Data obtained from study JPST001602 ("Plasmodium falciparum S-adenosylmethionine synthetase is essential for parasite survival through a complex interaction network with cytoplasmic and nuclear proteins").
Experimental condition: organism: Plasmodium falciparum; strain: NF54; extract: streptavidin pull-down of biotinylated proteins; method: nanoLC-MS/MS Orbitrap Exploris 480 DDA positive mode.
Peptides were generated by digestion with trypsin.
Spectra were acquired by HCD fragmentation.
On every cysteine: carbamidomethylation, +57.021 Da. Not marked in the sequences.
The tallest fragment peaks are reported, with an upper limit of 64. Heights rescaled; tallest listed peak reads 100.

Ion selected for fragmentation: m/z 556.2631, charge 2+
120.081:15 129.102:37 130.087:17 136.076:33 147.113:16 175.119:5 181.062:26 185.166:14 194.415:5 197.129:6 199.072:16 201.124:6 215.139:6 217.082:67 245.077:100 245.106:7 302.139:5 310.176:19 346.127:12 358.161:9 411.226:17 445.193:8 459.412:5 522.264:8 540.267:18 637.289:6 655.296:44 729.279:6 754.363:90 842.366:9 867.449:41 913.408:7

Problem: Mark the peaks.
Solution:
147.113: y1
310.176: y2
411.226: y3
540.267: y4
655.296: y5
754.363: y6
867.449: y7
245.077: b2
358.161: b3
129.102: y1-H2O
130.087: y1-NH3
637.289: y5-H2O
217.082: a2
346.127: internal DET
445.193: internal VDET
136.076: imm Y

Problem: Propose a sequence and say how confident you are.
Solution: {"DEIVDETYK": "high, 99%"}

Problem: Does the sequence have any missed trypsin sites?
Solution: Count: 0.

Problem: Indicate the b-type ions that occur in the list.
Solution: b2 and b3.

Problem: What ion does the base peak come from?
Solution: The m/z 245.077 peak is b2, meaning the first 2 residues (DE), charge 1+.